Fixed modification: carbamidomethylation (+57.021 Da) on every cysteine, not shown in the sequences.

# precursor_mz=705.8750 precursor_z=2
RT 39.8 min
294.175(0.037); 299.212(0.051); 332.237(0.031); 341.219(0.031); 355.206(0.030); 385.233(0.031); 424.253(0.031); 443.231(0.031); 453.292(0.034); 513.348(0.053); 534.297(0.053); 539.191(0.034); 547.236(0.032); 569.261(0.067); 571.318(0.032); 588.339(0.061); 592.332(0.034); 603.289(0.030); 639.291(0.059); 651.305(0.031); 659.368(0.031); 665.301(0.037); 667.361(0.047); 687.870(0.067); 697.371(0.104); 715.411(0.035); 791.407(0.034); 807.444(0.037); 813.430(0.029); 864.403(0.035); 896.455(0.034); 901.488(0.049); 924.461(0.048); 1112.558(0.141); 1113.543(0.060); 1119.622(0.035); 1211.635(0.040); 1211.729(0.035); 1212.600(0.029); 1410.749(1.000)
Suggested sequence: AKVSTTALETDFK (firm)
Modifications: none
Elemental formula: C62H103N15O22
Calculated mass: 1409.7402 Da
Protein: Translocation and assembly module TamB C-terminal domain-containing protein (SAMN05444388_10262, A0A1M5IEC4)
Position in protein: 357-369
Species: Flavobacterium johnsoniae
Peak labels:
mz,ion
294.175,y2 +FK
639.291,y5 +ETD
924.461,y8 +TAL
1112.558,y10 +ST
1211.635,y11 +V
299.212,b3 +AKV
588.339,b6 +STT
659.368,b7 +A
901.488,b9 +LE
571.318,b6-NH3
697.371,precursor-NH3++

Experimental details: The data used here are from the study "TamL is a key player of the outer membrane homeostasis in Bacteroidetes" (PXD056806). The sample material stems from Flavobacterium johnsoniae. Sample details: medium: CYE medium. Proteins were proteolysed with trypsin. Mass spectrometer used: timsTOF Pro.